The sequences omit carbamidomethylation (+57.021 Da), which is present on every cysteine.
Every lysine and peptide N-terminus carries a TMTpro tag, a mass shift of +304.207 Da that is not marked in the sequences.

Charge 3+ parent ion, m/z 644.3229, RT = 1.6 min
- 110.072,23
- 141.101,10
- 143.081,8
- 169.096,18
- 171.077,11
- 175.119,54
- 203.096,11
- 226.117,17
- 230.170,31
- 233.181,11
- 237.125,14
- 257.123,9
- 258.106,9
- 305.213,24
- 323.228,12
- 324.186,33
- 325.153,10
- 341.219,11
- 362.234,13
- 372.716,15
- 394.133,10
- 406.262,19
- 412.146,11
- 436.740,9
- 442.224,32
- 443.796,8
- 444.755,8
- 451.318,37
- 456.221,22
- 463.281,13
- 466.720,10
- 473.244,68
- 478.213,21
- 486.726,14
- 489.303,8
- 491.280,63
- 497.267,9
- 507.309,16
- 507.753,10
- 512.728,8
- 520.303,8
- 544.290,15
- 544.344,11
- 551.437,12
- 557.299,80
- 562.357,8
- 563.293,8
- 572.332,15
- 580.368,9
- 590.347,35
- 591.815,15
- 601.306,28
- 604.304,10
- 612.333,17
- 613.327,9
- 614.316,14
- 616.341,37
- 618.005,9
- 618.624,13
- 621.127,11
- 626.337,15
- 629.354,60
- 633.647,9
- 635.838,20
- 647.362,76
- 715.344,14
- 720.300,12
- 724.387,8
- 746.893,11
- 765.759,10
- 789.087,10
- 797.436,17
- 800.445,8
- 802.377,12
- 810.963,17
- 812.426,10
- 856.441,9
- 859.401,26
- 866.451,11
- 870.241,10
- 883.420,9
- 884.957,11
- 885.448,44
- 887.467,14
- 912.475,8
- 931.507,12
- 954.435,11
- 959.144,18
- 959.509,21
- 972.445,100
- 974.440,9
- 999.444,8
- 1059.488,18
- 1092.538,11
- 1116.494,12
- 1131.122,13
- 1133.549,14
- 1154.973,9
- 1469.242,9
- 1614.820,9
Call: GEVGPAGSP(+15.99)GSNGAP(+15.99)GQR
Match probability: 0.75
Precursor neutral mass: 1929.947 Da
Fragment matches: internal-PA-CO 141.101; internal-P(+15.99)G-CO 143.081; internal-PA 169.096; internal-P(+15.99)G 171.077; y1+ 175.119; internal-GPA 226.117; y4++ 237.125; internal-GSP(+15.99) 258.106; whole tag 305.213; b1+ 362.234; y4-NH3+ 456.221; a2+ 463.281; y4+ 473.244; y10-NH3++ 478.213; y10++ 486.726; b2+ 491.280; y5+ 544.290; a3+ 562.357; b3-H2O+ 572.332; b3+ 590.347; y6+ 601.306; b4-H2O+ 629.354; b4+ 647.362; y7+ 715.344; b6-H2O+ 797.436; y8+ 802.377; y9+ 859.401; a8+ 931.507; y10-H2O+ 954.435; b8+ 959.509; y10+ 972.445; y11+ 1059.488; y12+ 1116.494

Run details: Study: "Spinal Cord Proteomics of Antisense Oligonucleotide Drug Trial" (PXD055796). Sample source (organism): Homo sapiens. Proteolytic enzyme: trypsin. Setup: Orbitrap Astral, HCD.